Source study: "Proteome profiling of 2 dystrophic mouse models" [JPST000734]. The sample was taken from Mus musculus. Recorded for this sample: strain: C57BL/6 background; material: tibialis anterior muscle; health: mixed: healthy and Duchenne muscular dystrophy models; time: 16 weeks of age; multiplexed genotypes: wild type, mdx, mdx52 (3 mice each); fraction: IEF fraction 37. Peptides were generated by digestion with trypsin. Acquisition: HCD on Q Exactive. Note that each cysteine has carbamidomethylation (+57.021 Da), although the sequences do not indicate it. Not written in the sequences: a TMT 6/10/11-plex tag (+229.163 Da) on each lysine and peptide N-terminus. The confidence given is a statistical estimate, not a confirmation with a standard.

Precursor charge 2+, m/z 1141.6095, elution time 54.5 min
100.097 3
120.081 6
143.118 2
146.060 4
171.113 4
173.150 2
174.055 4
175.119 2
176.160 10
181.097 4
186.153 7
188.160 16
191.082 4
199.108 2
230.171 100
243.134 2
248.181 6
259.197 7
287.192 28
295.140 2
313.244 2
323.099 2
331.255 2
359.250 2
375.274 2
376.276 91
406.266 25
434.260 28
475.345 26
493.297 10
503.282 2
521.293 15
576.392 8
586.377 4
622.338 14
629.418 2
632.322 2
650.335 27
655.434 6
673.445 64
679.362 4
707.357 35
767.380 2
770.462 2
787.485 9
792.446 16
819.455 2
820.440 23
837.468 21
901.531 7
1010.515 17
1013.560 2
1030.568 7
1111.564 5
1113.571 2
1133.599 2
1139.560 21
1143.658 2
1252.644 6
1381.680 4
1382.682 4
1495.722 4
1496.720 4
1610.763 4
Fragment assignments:
y1 +K	376.28
y2 +V	475.35
y3 +T	576.39
y4 +P	673.45
y5 +N	787.49
y6 +N	901.53
y7 +E	1030.57
y8 +I	1143.66
b1 +G	287.19
b2 +F	434.26
b3 +S	521.29
b4 +E	650.34
b5 +G	707.36
b6 +L	820.44
b7 +W(kyn)	1010.52
b8 +E	1139.56
b9 +I	1252.64
b10 +E	1381.68
b11 +N	1495.72
y1-17	359.25
y4-18	655.43
y5-17	770.46
b3-18	503.28
b4-18	632.32
a1	259.20
a2	406.27
a3	493.30
a4	622.34
a5	679.36
a6	792.45
a8	1111.56
int. GL-28	143.12
int. GL	171.11
int. PT-18	181.10
int. PT	199.11
int. EI	243.13
imm F	120.08
whole tag	230.17
b10+i	1382.68
b11+i	1496.72
Possible identities: {"GFSEGLW(kyn)EIENNPTVK": 0.90}
Modified residues: oxidation to kynurenine on W7
Chemical formula: C97[13C]8H162N22[15N]2O32
Theoretical neutral mass: 2281.1996 Da
Backbone bonds with an ion: 15 of 15
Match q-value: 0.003
Source protein: Hepatoma-derived growth factor (Hdgf, P51859)
Species: Mus musculus
Precursor neutral mass: 2281.204 Da